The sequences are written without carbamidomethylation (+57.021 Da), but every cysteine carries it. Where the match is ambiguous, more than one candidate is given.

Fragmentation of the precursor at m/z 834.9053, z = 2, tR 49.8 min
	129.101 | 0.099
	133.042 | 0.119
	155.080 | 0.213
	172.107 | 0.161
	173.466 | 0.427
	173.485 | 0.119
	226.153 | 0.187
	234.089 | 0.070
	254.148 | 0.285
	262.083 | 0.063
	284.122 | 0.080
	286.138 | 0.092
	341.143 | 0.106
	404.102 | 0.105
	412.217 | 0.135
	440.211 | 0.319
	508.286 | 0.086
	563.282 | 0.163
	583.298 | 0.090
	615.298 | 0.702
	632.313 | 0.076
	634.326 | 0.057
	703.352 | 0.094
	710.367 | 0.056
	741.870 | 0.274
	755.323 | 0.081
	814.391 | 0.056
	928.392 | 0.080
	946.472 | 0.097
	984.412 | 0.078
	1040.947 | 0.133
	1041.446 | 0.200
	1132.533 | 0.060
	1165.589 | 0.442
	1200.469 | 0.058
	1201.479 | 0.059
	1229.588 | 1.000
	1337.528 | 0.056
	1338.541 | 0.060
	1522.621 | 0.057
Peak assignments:
632.313 y6
703.352 y7
946.472 y10
1132.533 y12
1229.588 y13
615.298 y13^2
741.870 y16^2
284.122 b3
341.143 b4
440.211 b5
1165.589 y13-CH4SO
583.298 y13-CH4SO^2
412.217 a5
155.080 internal PG
254.148 internal PGV
Candidate: GEPGVPGESGVAGVM[Oxidation]GPR, probability 90%
Precursor error: +1.4 ppm; Matched intensity: 59%; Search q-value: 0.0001; Neutral mass: 1667.796 Da; Order not fixed by the main ion series: G1-E2, G7-E8, S9-V11, G13-R18

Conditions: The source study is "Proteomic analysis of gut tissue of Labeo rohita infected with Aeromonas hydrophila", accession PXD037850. Sample: Labeo rohita. Conditions of this sample: material: intestine tissue; treatment: vehicle (PBS injection); time: 48 hours post infection. The peptides result from digestion with trypsin. Precursors were fragmented using HCD; instrument: Orbitrap Fusion.